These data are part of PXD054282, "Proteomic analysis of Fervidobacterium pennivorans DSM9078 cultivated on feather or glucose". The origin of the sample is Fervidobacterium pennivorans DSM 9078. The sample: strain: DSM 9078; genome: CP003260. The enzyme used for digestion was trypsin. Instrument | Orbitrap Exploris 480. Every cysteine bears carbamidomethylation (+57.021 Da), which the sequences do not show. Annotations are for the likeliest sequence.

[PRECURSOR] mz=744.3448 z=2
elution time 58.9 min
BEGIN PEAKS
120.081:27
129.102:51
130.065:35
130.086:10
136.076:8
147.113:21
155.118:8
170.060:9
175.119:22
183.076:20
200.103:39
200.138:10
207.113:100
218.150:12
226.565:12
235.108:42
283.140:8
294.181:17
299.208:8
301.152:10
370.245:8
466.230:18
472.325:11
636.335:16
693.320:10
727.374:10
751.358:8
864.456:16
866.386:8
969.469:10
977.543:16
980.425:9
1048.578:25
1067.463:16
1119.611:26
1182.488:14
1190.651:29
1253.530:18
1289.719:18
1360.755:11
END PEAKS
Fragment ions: y1-H2O 129.102, y1-NH3 130.086, Imm-Y 136.076, y1 147.113, b2-NH3 183.076, b2 200.103, y2-H2O 200.138, y2 218.150, b3-H2O 283.140, b3 301.152, y5 693.320, y7 969.469
Peptide candidates:
#1 AQTAM[Oxidation]YIEQW[Dioxidation]AK - 85%
Modified residues: oxidation on M5 and dioxidation on W10; Calculated monoisotopic mass: 1486.6762 Da; Precursor mass error: -0.8 ppm; Order not shown by the fragments: A1-Q2, A4-M5, Y6-I7, E8-W10